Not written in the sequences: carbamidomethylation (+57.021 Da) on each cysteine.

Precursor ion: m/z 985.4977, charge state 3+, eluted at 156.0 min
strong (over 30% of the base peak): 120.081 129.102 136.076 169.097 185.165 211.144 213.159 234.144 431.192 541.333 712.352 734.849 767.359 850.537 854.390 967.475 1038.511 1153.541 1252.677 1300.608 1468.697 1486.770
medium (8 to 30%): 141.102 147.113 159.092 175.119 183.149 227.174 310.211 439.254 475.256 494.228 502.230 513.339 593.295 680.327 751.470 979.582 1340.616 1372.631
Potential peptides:
1) KIDLAPLVESADFSPAFDALSSSVMESK (confidence 0.99)
Elemental formula: C131H208N30O45S; Theoretical neutral mass: 2953.4631 Da; Precursor error: +2.8 ppm; Intensity explained: 86%; Bonds covered: 17 of 27; Residues the ladder does not order: K1-A5, P6-L7, S10-D12, F13-S14, P15-A16, M25-E26
Ions assigned: 120.081 is Imm-F, 129.102 is y1-H2O+, 141.102 is internal AP-CO, 147.113 is y1+, 169.097 is internal AP, 183.149 is internal PL-CO, 185.165 is internal LV-CO, 211.144 is internal PL, 213.159 is internal LV, 234.144 is y2+, 310.211 is internal PLV, 431.192 is internal PAFD, 439.254 is internal PLVE, 494.228 is y4+, 502.230 is internal PAFDA, 513.339 is a5+, 541.333 is b5+, 593.295 is y5+, 680.327 is y6+, 734.849 is y14++, 751.470 is b7+, 767.359 is y7+, 850.537 is b8+, 854.390 is y8+, 967.475 is y9+, 979.582 is b9+, 1038.511 is y10+, 1153.541 is y11+, 1252.677 is b12+, 1300.608 is y12+, 1468.697 is y14+, 1486.770 is b14+

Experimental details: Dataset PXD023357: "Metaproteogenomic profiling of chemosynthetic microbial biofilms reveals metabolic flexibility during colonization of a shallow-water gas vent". Recorded for this sample: organism: microbial mat metagenome (Epsilon- and Gammaproteobacteria); material: filamentous microbial biofilm; setting: shallow-water marine gas vent, about 3 m depth; extract: total protein, Laemmli buffer and urea, in-gel trypsin digest; method: label-free nanoLC-MS/MS, C18, Q Exactive HF, data-dependent acquisition. Protease for the digest: trypsin.